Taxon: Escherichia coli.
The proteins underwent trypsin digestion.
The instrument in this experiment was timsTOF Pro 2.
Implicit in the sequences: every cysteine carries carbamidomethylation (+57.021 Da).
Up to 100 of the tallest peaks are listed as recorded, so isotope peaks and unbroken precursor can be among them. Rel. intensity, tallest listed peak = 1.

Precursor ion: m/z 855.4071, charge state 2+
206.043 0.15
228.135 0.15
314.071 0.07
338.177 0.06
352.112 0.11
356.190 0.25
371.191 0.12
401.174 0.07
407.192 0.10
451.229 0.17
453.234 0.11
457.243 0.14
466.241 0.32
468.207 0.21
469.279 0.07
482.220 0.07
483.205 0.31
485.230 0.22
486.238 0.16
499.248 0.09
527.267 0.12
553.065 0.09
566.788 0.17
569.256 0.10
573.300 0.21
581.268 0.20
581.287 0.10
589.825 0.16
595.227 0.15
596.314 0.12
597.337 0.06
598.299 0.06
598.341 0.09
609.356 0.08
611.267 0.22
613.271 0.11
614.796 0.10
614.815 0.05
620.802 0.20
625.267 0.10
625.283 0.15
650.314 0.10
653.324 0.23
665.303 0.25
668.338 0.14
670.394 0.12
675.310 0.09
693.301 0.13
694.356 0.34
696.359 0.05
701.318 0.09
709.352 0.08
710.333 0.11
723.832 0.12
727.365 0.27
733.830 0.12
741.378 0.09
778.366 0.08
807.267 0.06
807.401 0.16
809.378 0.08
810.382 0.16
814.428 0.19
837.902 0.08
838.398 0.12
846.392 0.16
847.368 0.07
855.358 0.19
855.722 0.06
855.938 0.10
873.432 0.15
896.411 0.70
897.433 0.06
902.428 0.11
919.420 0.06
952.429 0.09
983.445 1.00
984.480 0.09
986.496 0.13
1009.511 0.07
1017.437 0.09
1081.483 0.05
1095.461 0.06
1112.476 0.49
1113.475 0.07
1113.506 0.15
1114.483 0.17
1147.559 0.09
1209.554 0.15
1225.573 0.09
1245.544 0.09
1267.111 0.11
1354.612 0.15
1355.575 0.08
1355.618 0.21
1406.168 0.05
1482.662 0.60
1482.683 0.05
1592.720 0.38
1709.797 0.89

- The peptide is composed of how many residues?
  It contains 14 residues.

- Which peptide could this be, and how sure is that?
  {"VQQQ(deam)LESSDLDQYR": 0.99}

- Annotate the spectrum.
  y8 (983.45) | p (1709.80) | y7 (896.41) | y12 (1482.66) | y9 (1112.48) | y13-H2O (1592.72) | y5 (694.36) | y3 (466.24) | b6 (727.37) | b3 (356.19) | b4 (485.23) | y11 isotope (1355.62) | b4-NH3 (468.21) | y4 (581.27) | p-H2O++ (846.39) | y11 (1354.61) | b2 (228.14) | a4 (457.24) | int. QQ(deam)L (371.19) | b6-NH3 (710.33) | b5-NH3 (581.29) | int. QQQ(deam)L (499.25) | y10 (1225.57) | y6 (809.38) | b12-NH3 (1355.58) | b6-H2O (709.35) | y9 isotope (1113.48) | y2 (338.18) | y9-NH3 (1095.46)